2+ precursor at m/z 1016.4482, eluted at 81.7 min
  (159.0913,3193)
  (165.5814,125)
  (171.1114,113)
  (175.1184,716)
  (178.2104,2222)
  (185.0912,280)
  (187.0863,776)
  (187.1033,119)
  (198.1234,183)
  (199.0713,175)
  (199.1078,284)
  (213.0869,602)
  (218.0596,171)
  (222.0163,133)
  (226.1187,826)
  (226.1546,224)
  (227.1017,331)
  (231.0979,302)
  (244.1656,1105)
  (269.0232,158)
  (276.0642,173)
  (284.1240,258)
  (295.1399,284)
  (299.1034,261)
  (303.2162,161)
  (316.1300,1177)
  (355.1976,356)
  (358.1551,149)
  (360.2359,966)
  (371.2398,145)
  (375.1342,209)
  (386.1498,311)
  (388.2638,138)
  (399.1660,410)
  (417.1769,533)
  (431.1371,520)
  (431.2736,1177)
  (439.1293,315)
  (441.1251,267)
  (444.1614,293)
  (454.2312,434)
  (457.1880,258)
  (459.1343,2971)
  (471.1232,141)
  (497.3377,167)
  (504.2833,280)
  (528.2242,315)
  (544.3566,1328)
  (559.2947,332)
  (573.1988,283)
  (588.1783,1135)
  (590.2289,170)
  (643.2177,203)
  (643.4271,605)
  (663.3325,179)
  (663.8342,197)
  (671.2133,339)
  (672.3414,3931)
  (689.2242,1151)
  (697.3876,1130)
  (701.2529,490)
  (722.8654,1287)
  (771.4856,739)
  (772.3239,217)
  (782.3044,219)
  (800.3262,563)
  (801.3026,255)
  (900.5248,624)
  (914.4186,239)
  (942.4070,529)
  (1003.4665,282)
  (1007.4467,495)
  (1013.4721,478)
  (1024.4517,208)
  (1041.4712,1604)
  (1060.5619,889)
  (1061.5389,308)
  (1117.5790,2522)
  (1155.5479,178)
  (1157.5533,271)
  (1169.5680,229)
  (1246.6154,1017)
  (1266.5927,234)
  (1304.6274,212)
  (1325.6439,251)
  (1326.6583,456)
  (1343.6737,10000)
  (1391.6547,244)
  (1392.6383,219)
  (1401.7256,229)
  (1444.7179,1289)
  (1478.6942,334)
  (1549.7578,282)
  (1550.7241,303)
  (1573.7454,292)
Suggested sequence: C(+39.99)EWETPEGC(+57.02)EQVLAGKR
Estimated probability: 0.70
What each peak is: imm W (159.09); int TP-28 (171.11); y1 (175.12); int TP (199.11); int ET-18 (213.09); int GC(+57.02) (218.06); int PE (227.10); int ET (231.10); int PEG (284.12); y2 (303.22); int EW (316.13); y3 (360.24); int WET-18 (399.17); int WET (417.18); a3 (431.14); y4 (431.27); b3-18 (441.13); b3 (459.13); y5 (544.36); y10(2+) (559.29); int PEGC(+57.02)E (573.20); b4 (588.18); y6 (643.43); y12-18(2+) (663.33); y12-17(2+) (663.83); b5-18 (671.21); y12(2+) (672.34); b5 (689.22); int PEGC(+57.02)EQ (701.25); y13(2+) (722.87); y7 (771.49); y8 (900.52); parent-18(2+) (1007.45); y9 (1060.56); y10 (1117.58); y11 (1246.62); y12-17 (1326.66); y12 (1343.67); y13 (1444.72)

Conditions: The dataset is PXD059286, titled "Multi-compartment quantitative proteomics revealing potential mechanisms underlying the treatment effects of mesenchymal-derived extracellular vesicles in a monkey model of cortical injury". Sampled organism(s): Macaca mulatta. Aged female rhesus monkeys received a cortical injury to the hand area of primary motor cortex and were given intravenous vehicle (PBS) or mesenchymal stromal cell-derived extracellular vesicles; brain tissue, CSF and plasma proteomes were profiled over time. These runs are depleted plasma collected 14 days after injury, before the second infusion, from six monkeys. Experimental condition: material: depleted plasma; health: cortical injury of primary motor cortex; time: 14 days after injury (before second infusion). Digestion: trypsin. Fragmentation: HCD; instrument: Orbitrap Fusion Lumos.